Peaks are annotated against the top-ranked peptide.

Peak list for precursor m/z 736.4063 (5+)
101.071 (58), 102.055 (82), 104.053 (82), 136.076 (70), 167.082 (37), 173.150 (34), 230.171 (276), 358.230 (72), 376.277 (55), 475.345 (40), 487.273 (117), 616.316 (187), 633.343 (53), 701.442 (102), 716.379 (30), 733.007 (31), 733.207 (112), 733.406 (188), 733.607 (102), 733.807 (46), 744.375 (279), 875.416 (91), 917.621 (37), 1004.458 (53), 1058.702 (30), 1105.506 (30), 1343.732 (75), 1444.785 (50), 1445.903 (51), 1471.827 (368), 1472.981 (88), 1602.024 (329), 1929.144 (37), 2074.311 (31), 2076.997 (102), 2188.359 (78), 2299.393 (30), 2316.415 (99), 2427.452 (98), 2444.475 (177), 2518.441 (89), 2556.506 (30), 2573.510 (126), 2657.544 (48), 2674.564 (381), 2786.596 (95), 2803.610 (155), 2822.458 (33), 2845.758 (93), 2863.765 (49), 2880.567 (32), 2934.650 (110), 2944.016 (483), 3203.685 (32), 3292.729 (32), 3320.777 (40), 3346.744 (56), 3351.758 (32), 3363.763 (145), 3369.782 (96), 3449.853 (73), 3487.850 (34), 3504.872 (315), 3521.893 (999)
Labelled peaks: 376.277 y(1)+ +K(tmt); 475.345 y(2)+ +V; 701.442 y(4)+ +PE; 1058.702 y(5)+ +K(tmt); 1472.981 y(7)+ +GK(tmt); 1602.024 y(8)+ +E; 2074.311 y(10)+ +K(tmt)D; 2188.359 y(11)+ +N; 2316.415 y(12)+ +Q; 2444.475 y(13)+ +Q; 2573.510 y(14)+ +E; 2674.564 y(15)+ +T; 2803.610 y(16)+ +E; 2934.650 y(17)+ +M; 3320.777 y(20)+ +EEQ; 358.230 b(1)+ +(tmt)-Q; 487.273 b(2)+ +E; 616.316 b(3)+ +E; 744.375 b(4)+ +Q; 875.416 b(5)+ +M; 1004.458 b(6)+ +E; 1105.506 b(7)+ +T; 2076.997 b(13)+; 3203.685 b(19)+; 2299.393 y(12)-NH3+; 2427.452 y(13)-NH3+; 2556.506 y(14)-NH3+; 2657.544 y(15)-NH3+; 2786.596 y(16)-NH3+; 716.379 a(4)+; 733.007 precursor-NH3^5; 101.071 immonium Q; 102.055 immonium E; 104.053 immonium M; 230.171 tag ion; 733.207 precursor-NH3^5 13C; 733.406 precursor-NH3^5 13C2; 733.607 precursor-NH3^5 13C3
Top candidate: (tmt)-QEEQMETEQQNK(tmt)DEGK(tmt)K(tmt)PEVK(tmt) 0.99
Formula: C143[13C]20H270N35[15N]5O52S; Theoretical neutral mass: 3676.9956 Da; Matched intensity: 54%; Bond coverage: 17 of 20; Protein match: PC4 and SFRS1-interacting protein (PSIP1, O75475); Position in protein: 318-338; Order taken from the database: K12-D13, G15-K16, P18-E19

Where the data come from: The material is from Homo sapiens. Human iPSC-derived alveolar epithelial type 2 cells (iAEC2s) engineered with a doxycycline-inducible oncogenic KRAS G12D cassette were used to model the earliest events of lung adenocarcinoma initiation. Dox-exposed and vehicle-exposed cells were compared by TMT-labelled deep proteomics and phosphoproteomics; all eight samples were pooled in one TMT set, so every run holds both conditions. Sample conditions: strain: iPSC line with NKX2-1 GFP and SFTPC tdTomato reporters; material: iPSC-derived alveolar epithelial type 2 cells; genotype: doxycycline-inducible KRAS G12D in AAVS1; extract: whole proteome; tmt mix: doxycycline vs vehicle. The proteins underwent trypsin digestion. Data acquired on Q Exactive HF-X. Note that fragments of known charge are reported as if singly charged.